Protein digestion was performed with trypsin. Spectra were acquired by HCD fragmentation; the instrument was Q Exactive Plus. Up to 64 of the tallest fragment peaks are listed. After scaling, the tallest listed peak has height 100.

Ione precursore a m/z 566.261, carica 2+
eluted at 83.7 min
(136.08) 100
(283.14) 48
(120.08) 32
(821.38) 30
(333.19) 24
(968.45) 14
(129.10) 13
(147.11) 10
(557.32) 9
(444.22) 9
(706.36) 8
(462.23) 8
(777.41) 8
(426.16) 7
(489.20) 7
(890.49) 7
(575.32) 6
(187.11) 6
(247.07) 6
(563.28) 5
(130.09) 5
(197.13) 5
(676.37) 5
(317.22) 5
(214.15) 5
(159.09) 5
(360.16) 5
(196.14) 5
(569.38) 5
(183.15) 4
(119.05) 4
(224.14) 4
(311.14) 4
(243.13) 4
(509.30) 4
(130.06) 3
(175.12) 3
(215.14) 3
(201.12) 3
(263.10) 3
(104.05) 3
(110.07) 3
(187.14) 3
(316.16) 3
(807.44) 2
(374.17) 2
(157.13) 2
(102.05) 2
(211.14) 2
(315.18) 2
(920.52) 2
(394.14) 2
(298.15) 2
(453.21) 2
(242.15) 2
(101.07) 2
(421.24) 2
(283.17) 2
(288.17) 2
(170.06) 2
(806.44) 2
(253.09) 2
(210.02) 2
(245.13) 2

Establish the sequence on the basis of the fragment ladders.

With a charge of 2+, the precursor at m/z 566.261 amounts to 1130.507 Da as a neutral molecule.

Reading the y ions from the C-terminus, with water plus a proton (19.018) as the start:
y1 147.11: +128.09 = K
y2 333.19: +186.08 = W
y3 462.23: +129.04 = E
y4 575.32: +113.09 = L/I
y5 706.36: +131.04 = M
y6 821.38: +115.02 = D
y7 968.45: +147.07 = F
Step from the last y ion to MH+: 163.06 = Y

Start at 1.007 (a proton) and follow the b series from the N-terminus:
b2 311.14: +310.13 = a gap consistent with F + Y
b3 426.16: +115.02 = D

The peptide assignment is YFDMIEWK, for which the calculated mass is 1130.511 Da. The masses do not tell L from I, so that choice is not read from the ladders.

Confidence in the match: almost certain
Peak identities: E immonium = 102.05; M immonium = 104.05; F immonium = 120.08; y1-H2O = 129.10; y1-NH3 = 130.09; Y immonium = 136.08; y1 = 147.11; W immonium = 159.09; IE-CO internal = 215.14; IE internal = 243.13; MI internal = 245.13; DM internal = 247.07; FD internal = 263.10; a2 = 283.14; b2 = 311.14; y2-H2O = 315.18; y2-NH3 = 316.16; y2 = 333.19; DMI internal = 360.16; MIE internal = 374.17; FDM internal = 394.14; b3 = 426.16; y3-H2O = 444.22; y3 = 462.23; DMIE internal = 489.20; y4 = 575.32; y5 = 706.36; y6 = 821.38; y7 = 968.45